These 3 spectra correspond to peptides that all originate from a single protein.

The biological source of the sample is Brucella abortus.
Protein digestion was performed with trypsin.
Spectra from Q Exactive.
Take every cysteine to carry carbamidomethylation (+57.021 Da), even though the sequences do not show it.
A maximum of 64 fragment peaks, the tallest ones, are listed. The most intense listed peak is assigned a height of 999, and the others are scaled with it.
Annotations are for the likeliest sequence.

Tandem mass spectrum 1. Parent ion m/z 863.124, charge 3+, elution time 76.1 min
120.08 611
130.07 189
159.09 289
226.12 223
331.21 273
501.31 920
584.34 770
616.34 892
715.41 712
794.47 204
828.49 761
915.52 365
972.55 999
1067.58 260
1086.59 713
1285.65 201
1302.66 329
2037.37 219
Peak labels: 972.55 y10 | 501.31 y5 | 616.34 y6 | 584.34 b5 | 828.49 y8 | 1086.59 y11 | 715.41 y7 | 120.08 imm(F) | 915.52 y9 | 1302.66 y13 | 159.09 imm(W) | 331.21 y3 | 1067.58 b9 | 794.47 b7
Call: DLNKLPIWSFADTNGSLVDGLGVR 99%

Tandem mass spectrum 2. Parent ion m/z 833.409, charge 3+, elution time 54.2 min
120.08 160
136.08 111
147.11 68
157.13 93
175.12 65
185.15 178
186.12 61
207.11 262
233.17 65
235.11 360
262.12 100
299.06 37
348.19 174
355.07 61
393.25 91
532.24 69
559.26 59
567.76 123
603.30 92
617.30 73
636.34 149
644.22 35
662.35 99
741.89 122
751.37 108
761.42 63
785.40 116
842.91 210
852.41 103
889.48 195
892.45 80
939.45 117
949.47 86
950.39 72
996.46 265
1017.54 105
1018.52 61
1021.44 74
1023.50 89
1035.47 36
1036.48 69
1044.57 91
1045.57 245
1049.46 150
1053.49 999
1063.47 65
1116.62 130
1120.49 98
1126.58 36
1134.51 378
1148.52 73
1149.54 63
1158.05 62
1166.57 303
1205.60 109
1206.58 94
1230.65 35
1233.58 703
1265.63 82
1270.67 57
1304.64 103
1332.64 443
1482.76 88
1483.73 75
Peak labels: 1053.49 y10 | 1233.58 b11 | 1332.64 b12 | 1134.51 b10 | 1166.57 y11 | 996.46 y9 | 120.08 imm(F) | 636.34 y5 | 567.76 b10++ | 939.45 y8 | 751.37 y6 | 852.41 y7 | 157.13 a2 | 393.25 y3 | 1265.63 y12 | 617.30 b11++ | 1036.48 y10-NH3 | 532.24 b9++ | 147.11 y1 | 1063.47 b9 | 1149.54 y11-NH3 | 1035.47 y10-H2O
Call: LASEFEDRDAVVLGGSTDNEFVK 99%

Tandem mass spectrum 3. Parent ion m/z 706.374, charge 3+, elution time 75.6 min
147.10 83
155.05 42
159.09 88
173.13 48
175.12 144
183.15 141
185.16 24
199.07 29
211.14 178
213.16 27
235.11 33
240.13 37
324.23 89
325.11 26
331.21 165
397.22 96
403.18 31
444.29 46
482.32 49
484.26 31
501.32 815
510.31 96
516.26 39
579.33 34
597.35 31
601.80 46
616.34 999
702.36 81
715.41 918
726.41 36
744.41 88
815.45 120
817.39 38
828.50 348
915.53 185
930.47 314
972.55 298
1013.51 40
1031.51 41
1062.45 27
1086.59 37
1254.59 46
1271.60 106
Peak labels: 616.34 y6 | 715.41 y7 | 501.32 y5 | 828.50 y8 | 930.47 b8 | 972.55 y10 | 915.53 y9 | 211.14 b2 | 331.21 y3 | 175.12 y1 | 183.15 a2 | 815.45 b7 | 1271.60 b12-H2O | 397.22 internal-PIW | 510.31 b4 | 324.23 b3 | 159.09 imm(W) | 744.41 b6 | 702.36 internal-PIWSFA | 482.32 a4 | 444.29 y4 | 1013.51 b9-H2O | 1086.59 y11 | 579.33 b5-H2O | 235.11 internal-SF | 484.26 internal-PIWS | 213.16 internal-LV | 185.16 internal-LV-CO
Call: LPIWSFADTNGSLVDGLGVR 99%

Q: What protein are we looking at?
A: Alkyl hydroperoxide reductase C (ahpC, Q578J3).

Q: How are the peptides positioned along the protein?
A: LASEFEDRDAVVLGGSTDNEFVK (67-89), DLNKLPIWSFADTNGSLVDGLGVR (98-121), LPIWSFADTNGSLVDGLGVR (102-121).

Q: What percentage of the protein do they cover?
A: 26% (47 of 184 residues).